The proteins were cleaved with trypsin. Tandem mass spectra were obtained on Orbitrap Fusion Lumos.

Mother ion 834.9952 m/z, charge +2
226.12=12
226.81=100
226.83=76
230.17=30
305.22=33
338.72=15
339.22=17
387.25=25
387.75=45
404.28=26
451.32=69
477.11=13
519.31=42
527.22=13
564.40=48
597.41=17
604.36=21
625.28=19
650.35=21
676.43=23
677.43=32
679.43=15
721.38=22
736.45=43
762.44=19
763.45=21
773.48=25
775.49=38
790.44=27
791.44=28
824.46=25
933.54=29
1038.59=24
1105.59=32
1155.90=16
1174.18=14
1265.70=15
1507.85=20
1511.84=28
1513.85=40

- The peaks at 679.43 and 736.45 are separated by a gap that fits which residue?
  Gap: 57.02 | Match: glycine (G) | Residue mass: 57.02

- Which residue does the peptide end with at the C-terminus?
  K, lysine.

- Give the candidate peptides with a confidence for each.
  1. [+304.2071]-VDMALVGDIK[+304.2071], probability 0.99

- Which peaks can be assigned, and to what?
  * 305.22 = intact tag
* 404.28 = b1
* 451.32 = y1
* 519.31 = b2
* 564.40 = y2
* 650.35 = b3
* 679.43 = y3
* 721.38 = b4
* 736.45 = y4
* 933.54 = b6
* 1105.59 = b8
* 1265.70 = y9
Likely interfering peptide: [+304.2071]-IEGWPPAGWDPSQPPQK[+304.2071], charge 3, m/z 833.45; its peaks: b3 604.36, y3 676.43, y4 773.48, b4 790.44